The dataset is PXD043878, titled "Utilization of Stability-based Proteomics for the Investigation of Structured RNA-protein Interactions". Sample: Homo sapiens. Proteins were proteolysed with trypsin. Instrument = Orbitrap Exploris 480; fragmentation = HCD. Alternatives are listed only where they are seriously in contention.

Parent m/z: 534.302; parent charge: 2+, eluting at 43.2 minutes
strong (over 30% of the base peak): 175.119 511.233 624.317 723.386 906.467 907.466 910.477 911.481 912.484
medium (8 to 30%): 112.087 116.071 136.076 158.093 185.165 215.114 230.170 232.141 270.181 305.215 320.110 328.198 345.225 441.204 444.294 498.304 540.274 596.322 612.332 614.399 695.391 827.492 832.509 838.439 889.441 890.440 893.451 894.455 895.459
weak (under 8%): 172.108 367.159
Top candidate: [+304.2071]-C[+45.9877]GLVIGR
Estimated confidence: almost certain, 99%
PTMs: a TMTpro tag on the N-terminus and methylthio (MMTS) blocking on C1; Formula: C39[13C]7H83N11[15N]2O11S2; Monoisotopic mass: 1066.5952 Da; Matched intensity: 45%; Order not fixed by the main ion series: none
Annotation: 175.119 y1 +R | 232.141 y2 +G | 345.225 y3 +I | 444.294 y4 +V | 614.399 y6 +GL | 511.233 b2 +[+304.2071]-C[+45.9877]G | 624.317 b3 +L | 723.386 b4 +V | 158.093 y1-17 | 215.114 y2-17 | 328.198 y3-17 | 596.322 a3 | 695.391 a4 | 270.181 internal GLV | 112.087 imm(R-17) | 305.215 intact tag